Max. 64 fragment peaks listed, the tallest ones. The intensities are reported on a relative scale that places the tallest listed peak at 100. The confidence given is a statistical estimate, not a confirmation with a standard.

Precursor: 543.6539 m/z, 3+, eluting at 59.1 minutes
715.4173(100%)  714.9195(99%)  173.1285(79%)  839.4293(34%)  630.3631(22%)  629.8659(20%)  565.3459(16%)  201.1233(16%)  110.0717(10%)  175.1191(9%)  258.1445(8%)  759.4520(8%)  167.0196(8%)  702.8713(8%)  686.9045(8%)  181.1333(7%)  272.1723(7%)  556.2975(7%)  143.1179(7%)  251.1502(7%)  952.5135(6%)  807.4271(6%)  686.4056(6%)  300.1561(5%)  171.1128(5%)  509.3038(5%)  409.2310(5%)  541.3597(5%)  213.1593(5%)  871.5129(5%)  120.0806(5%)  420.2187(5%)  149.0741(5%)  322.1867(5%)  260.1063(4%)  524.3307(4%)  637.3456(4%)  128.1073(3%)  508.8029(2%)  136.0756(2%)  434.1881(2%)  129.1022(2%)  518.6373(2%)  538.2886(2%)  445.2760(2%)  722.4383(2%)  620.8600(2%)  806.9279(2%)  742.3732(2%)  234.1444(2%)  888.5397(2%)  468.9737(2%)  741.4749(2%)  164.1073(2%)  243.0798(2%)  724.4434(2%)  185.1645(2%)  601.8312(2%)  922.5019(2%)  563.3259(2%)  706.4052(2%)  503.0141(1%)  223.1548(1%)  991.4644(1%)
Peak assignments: y1 +R (175.1191); y4 +PRL (541.3597); y6 +SI (741.4749); y7 +F (888.5397); y8^2+ +Q (508.8029); y9^2+ +L (565.3459); y10^2+ +E (629.8659); y11^2+ +L (686.4056); y12^2+ +G (714.9195); b2 +SI (201.1233); b3 +G (258.1445); y4-NH3 (524.3307); y6-NH3 (724.4434); y7-NH3 (871.5129); y10-H2O^2+ (620.8600); y12-NH3^2+ (706.4052); a2 (173.1285); internal-IG-CO (143.1179); internal-IG (171.1128); internal-GLE (300.1561); imm. F (120.0806); y10^2+ iso1 (630.3631); y11^2+ iso1 (686.9045); y12^2+ iso1 (715.4173)
Match: SIGLELQFSIPRLR 99%
Mods: none | Molecular formula: C74H125N21O20 | Mass error: -0.7 ppm | Matched intensity: 70% | From protein: CUB domain-containing protein 1 (CDCP1, Q9H5V8) | Residues: 134-147 | Species: Homo sapiens | Neutral mass: 1627.940 Da | Residues whose order the peaks leave open: S1-I2, S9-I10, P11-L13

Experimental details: The sample originates from Homo sapiens. Enzyme used for proteolysis: trypsin. Fragmented by HCD.